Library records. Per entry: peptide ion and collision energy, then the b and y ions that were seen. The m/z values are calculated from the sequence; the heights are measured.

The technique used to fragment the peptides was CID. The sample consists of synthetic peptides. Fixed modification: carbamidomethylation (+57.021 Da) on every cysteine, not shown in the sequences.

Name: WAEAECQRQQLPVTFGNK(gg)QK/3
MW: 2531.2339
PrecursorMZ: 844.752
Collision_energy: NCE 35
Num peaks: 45
258.124 30 b2
275.171 10 y2
316.180 10 y4(2+)
387.166 30 b3
458.203 20 b4
468.749 20 y7(2+)
516.222 20 b8(2+)
517.309 30 y3
518.283 10 y8(2+)
566.809 470 y9(2+)
580.251 20 b9(2+)
587.246 40 b5
623.351 90 y10(2+)
631.352 60 y4
644.280 340 b10(2+)
687.380 260 y11(2+)
688.374 230 y5
700.822 739 b11(2+)
747.277 20 b6
749.349 30 b12(2+)
751.410 40 y12(2+)
798.883 160 b13(2+)
829.460 70 y13(2+)
835.442 320 y6
875.335 10 b7
893.490 30 y14(2+)
922.941 30 b15(2+)
936.490 280 y7
951.452 40 b16(2+)
973.505 220 y15(2+)
1008.473 30 b17(2+)
1031.436 40 b8
1035.558 70 y8
1038.026 220 y16(2+)
1073.545 140 y17(2+)
1129.542 110 b18(2+)
1132.611 999 y9
1138.066 280 y18(2+)
1159.495 40 b9
1173.585 90 y19(2+)
1193.572 70 b19(2+)
1245.695 70 y10
1287.553 50 b10
1373.754 20 y11
1400.638 240 b11

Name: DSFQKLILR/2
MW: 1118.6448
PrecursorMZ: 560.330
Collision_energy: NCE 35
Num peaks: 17
175.119 50 y1
288.203 100 y2
303.648 30 b5(2+)
350.135 30 b3
385.766 40 y6(2+)
401.287 240 y3
459.300 280 y7(2+)
478.193 40 b4
502.816 999 y8(2+)
514.371 430 y4
606.288 20 b5
642.466 370 y5
719.372 100 b6
770.525 230 y6
832.456 70 b7
917.593 40 y7
945.540 60 b8

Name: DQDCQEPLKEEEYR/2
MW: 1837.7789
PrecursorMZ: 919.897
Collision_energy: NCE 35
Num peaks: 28
338.182 220 y2
359.120 30 b3
467.225 80 y3
483.748 10 y7(2+)
519.150 30 b4
532.275 10 y8(2+)
596.267 180 y4
647.209 30 b5
660.825 20 y10(2+)
686.788 20 b11(2+)
725.310 290 y5
740.840 619 y11(2+)
776.252 130 b6
798.354 210 y12(2+)
853.405 729 y6
862.383 689 y13(2+)
966.489 40 y7
986.388 50 b8
1063.542 999 y8
1114.483 10 b9
1192.584 210 y9
1243.526 70 b10
1320.643 60 y10
1372.568 60 b11
1480.674 20 y11
1501.611 130 b12
1595.701 20 y12
1664.674 20 b13